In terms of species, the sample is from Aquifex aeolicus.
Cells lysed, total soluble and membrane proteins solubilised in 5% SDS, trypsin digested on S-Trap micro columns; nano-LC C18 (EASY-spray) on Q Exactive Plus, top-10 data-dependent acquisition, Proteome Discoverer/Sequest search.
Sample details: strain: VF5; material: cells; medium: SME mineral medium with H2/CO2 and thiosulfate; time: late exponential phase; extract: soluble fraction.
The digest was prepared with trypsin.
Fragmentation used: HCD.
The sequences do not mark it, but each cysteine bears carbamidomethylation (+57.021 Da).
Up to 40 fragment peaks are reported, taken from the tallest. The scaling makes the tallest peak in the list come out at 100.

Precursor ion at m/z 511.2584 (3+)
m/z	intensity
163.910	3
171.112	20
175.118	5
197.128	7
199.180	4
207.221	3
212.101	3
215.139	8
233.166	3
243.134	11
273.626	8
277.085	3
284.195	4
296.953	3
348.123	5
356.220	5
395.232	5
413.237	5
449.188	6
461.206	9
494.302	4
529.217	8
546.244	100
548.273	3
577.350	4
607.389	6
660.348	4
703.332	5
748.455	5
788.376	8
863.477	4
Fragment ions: 175.12 (y1), 449.19 (y3), 546.24 (y4), 273.63 (y4^2), 788.38 (y6), 171.11 (b2), 284.20 (b3), 413.24 (b4), 529.22 (y4-NH3), 395.23 (b4-H2O), 212.10 (internal PN), 215.14 (internal LE-CO), 243.13 (internal LE), 277.09 (internal M(ox)E), 348.12 (internal AM(ox)E), 356.22 (internal LEL), 461.21 (internal ELAM(ox))
Best match: AVLELAM(ox)EIPNCR 99%
Monoisotopic mass: 1530.7534 Da
Bond coverage: 7 of 12
Stretches of unproven order: A1-V2, L5-M7, E8-I9, N11-C12